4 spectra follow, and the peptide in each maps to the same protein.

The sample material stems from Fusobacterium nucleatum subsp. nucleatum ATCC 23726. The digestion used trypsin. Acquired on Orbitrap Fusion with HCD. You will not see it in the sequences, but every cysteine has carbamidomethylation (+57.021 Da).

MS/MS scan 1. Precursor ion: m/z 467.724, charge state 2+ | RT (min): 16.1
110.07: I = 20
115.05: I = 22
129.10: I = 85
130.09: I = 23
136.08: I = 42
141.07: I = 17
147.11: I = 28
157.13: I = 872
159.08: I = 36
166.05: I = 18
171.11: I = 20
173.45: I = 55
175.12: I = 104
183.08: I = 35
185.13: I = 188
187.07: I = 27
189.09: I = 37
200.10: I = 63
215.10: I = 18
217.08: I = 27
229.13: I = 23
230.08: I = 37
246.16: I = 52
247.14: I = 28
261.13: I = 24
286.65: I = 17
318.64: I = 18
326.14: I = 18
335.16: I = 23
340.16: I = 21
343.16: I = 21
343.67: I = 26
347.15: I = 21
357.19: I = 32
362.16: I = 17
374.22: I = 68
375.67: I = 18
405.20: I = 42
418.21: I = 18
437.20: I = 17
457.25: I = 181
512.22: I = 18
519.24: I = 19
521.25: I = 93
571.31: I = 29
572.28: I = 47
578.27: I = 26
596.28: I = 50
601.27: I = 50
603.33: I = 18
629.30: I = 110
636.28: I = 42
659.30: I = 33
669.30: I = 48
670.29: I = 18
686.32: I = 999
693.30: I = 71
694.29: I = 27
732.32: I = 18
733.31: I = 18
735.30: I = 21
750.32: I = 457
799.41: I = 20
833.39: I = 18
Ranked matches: {"ALGGDM[Oxidation]QAR": "99%"}
What each peak is: 115.05 = GG internal; 157.13 = a2+; 171.11 = LG internal; 175.12 = y1+; 185.13 = b2+; 200.10 = QA internal; 229.13 = y2-NH3+; 230.08 = GGD internal; 246.16 = y2+; 261.13 = y4++; 286.65 = y5-CH4SO++; 318.64 = y5++; 343.16 = LGGD internal; 343.67 = y7-CH4SO++; 347.15 = y6++; 357.19 = y3-NH3+; 374.22 = y3+; 375.67 = y7++; 457.25 = y4-CH4SO+; 521.25 = y4+; 572.28 = y5-CH4SO+; 629.30 = y6-CH4SO+; 636.28 = y5+; 686.32 = y7-CH4SO+; 693.30 = y6+; 750.32 = y7+; 799.41 = y8-CH4SO+

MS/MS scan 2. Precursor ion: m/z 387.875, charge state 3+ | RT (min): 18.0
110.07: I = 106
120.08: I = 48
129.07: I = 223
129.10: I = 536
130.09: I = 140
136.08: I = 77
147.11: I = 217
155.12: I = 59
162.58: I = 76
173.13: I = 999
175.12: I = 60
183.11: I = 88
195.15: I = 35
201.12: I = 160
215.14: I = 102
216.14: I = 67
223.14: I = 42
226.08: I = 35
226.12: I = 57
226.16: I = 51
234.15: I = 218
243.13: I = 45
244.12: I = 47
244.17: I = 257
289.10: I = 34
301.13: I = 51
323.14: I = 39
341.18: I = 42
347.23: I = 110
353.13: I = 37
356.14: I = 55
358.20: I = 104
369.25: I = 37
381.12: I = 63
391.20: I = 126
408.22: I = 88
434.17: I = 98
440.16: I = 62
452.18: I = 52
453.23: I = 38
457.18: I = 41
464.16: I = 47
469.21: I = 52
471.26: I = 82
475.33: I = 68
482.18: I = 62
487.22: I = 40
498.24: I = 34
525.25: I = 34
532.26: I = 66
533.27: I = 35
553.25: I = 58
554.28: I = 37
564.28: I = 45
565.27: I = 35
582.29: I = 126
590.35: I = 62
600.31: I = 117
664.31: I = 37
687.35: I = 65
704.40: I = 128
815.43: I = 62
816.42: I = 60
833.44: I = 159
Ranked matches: {"GASLENDKISK": "99%"}
What each peak is: 129.07 = b2+; 129.10 = y1-H2O+; 130.09 = y1-NH3+; 147.11 = y1+; 216.14 = y2-H2O+; 234.15 = y2+; 347.23 = y3+; 408.22 = y7-H2O++; 471.26 = NDKI internal; 475.33 = y4+; 590.35 = y5+; 704.40 = y6+; 815.43 = y7-H2O+; 816.42 = y7-NH3+; 833.44 = y7+

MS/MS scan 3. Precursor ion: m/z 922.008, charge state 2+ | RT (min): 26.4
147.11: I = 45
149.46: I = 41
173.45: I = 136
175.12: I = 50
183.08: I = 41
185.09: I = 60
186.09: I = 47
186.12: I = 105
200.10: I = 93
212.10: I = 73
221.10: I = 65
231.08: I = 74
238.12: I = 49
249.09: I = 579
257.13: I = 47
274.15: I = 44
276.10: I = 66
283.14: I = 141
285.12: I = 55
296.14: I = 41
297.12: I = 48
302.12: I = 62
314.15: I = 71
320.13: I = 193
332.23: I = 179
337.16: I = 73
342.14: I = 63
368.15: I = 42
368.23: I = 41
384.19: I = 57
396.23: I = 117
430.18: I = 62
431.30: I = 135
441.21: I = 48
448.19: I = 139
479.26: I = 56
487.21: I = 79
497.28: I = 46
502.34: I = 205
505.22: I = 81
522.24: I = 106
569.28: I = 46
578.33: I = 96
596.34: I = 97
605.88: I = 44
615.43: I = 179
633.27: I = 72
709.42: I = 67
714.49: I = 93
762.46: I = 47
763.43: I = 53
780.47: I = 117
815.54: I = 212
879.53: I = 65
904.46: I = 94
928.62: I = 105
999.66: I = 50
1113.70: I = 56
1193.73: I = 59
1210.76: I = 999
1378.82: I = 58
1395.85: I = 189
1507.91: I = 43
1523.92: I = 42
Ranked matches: {"M[Oxidation]TAQGQPNAITVLAVGKK": "99%"}
What each peak is: 147.11 = y1+; 185.09 = b2-CH4SO+; 186.09 = QG internal; 186.12 = GK internal; 200.10 = AQ internal; 212.10 = PN internal; 221.10 = a2+; 231.08 = b2-H2O+; 249.09 = b2+; 257.13 = AQG internal; 283.14 = GQP internal; 302.12 = b3-H2O+; 314.15 = QGQ internal; 320.13 = b3+; 332.23 = y3+; 384.19 = b4-CH4SO+; 396.23 = PNAI internal; 430.18 = b4-H2O+; 431.30 = y4+; 441.21 = b5-CH4SO+; 448.19 = b4+; 487.21 = b5-H2O+; 497.28 = PNAIT internal; 502.34 = y5+; 505.22 = b5+; 569.28 = b6-CH4SO+; 596.34 = PNAITV internal; 605.88 = y12++; 615.43 = y6+; 633.27 = b6+; 714.49 = y7+; 762.46 = y15++; 815.54 = y8+; 928.62 = y9+; 999.66 = y10+; 1113.70 = y11+; 1193.73 = y12-NH3+; 1210.76 = y12+; 1378.82 = y14-NH3+; 1395.85 = y14+; 1523.92 = y15+

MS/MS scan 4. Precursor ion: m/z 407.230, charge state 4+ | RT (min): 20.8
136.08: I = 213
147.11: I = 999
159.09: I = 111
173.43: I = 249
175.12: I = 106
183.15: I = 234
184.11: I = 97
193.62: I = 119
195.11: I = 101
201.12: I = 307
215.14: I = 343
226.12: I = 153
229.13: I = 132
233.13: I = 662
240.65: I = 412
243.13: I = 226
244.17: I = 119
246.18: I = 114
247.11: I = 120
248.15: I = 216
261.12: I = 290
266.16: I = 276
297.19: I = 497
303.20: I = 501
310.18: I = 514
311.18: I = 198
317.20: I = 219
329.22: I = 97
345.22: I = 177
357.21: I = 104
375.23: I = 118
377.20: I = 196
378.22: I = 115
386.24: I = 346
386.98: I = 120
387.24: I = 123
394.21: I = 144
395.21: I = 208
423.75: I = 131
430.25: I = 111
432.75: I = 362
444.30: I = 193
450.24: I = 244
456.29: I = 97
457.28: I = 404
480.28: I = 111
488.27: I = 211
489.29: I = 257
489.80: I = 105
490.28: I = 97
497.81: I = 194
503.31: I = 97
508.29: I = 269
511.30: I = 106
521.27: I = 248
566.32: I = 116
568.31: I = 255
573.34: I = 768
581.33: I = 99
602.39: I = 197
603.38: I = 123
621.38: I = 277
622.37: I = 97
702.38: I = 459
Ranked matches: {"HKELIKDLQAM[Oxidation]GVK": "99%"}
What each peak is: 147.11 = y1+; 246.18 = y2+; 248.15 = b2-H2O+; 266.16 = b2+; 303.20 = y3+; 311.18 = b5++; 375.23 = b6++; 377.20 = b3-H2O+; 386.24 = y4-CH4SO+; 395.21 = b3+; 423.75 = b7-H2O++; 432.75 = b7++; 450.24 = y4+; 457.28 = y5-CH4SO+; 480.28 = b8-H2O++; 489.29 = b8++; 490.28 = b4-H2O+; 508.29 = b4+; 521.27 = y5+; 621.38 = b5+

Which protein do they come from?
Fructose-1,6-bisphosphatase (glpX, D5RCD7).

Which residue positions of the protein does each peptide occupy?
MTAQGQPNAITVLAVGKK (102-119), HKELIKDLQAMGVK (177-190), ALGGDMQAR (233-241), GASLENDKISK (250-260).

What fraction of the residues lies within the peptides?
covered=52; length=346 residues; coverage=15%